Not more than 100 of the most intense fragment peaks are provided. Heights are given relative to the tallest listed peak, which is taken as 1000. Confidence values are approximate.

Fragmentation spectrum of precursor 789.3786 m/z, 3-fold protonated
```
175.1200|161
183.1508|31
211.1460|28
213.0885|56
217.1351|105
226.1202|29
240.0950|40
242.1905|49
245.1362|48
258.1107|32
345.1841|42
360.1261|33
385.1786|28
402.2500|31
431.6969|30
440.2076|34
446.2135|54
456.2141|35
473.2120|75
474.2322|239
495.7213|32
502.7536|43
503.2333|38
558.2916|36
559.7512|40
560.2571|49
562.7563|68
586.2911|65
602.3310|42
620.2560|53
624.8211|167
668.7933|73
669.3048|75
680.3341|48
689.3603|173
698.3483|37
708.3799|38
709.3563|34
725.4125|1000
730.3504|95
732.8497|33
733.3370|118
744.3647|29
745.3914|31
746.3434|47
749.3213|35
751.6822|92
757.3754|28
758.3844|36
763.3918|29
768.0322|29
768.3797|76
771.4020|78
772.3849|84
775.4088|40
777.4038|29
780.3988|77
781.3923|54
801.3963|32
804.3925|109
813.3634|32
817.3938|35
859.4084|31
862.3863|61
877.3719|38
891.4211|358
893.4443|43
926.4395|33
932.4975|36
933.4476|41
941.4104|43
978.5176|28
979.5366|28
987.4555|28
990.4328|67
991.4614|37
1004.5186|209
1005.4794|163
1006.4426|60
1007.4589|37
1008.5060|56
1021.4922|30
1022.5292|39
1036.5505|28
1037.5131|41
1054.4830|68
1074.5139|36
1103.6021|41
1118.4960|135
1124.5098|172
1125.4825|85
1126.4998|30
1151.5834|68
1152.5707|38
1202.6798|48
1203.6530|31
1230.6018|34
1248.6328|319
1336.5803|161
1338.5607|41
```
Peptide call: IPM[Oxidation]DIM[Oxidation]EQQPFLSDSKPSDR, 0.98
Modifications: oxidation on M3 and oxidation on M6 | Elemental formula: C100H160N26O36S2 | Precursor error: +8.9 ppm | Bond coverage: 16 of 19 | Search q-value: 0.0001 | Protein match: Electrogenic sodium bicarbonate cotransporter 1 (SLC4A4, Q9Y6R1)
Interpreted peaks:
- 175.1200: y(1)
- 183.1508: a(2)
- 211.1460: b(2)
- 345.1841: y(6) 2+
- 360.1261: int. PM[Oxidation]D
- 446.2135: y(8) 2+
- 456.2141: y(4)-H2O
- 473.2120: b(4)
- 474.2322: y(4)
- 502.7536: y(9) 2+
- 586.2911: b(5)
- 602.3310: y(5)
- 624.8211: y(11) 2+
- 680.3341: y(12)-NH3 2+
- 689.3603: y(6)
- 733.3370: b(6)
- 744.3647: y(13)-NH3 2+
- 751.6822: y(19) 3+
- 804.3925: y(7)
- 817.3938: y(14) 2+
- 862.3863: b(7)
- 891.4211: y(8)
- 926.4395: b(8)-CH4SO
- 990.4328: b(8)
- 1004.5186: y(9)
- 1118.4960: b(9)
- 1151.5834: y(10)
- 1230.6018: y(11)-H2O
- 1248.6328: y(11)

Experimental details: Taxon: Homo sapiens. Conditions of this sample: material: kidney biopsy, formalin-fixed paraffin-embedded; clinical group: focal segmental glomerulosclerosis (children). The proteins underwent trypsin digestion. Instrument used: Q Exactive HF. Fragmentation used: HCD.